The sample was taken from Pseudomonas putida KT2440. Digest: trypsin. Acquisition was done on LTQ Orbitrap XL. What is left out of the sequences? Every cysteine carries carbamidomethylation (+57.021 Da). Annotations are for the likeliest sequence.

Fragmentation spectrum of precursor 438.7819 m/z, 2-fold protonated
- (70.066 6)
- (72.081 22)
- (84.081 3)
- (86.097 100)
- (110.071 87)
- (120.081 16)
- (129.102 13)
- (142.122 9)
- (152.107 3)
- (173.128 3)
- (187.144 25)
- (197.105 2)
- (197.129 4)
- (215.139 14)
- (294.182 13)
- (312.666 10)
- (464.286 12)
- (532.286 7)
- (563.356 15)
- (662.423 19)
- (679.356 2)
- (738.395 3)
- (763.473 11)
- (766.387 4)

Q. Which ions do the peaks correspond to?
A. y2 +FK at 294.182, y4 +GI at 464.286, y5 +V at 563.356, y6 +V at 662.423, y7 +T at 763.473, b2 +LT at 215.139, y1-H2O at 129.102, b2-H2O at 197.129, a2 at 187.144, immonium V at 72.081, immonium K-NH3 at 84.081, immonium L/I at 86.097, immonium F at 120.081

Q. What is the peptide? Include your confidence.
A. LTVVGIFK (0.99)

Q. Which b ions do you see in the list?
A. b2.

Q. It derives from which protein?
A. Lipoprotein releasing system, permease protein (lolE, Q88KY3), residues 186 to 193.

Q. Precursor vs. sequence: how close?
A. Using the theoretical m/z of 438.7813, one obtains an error of +1.4 ppm.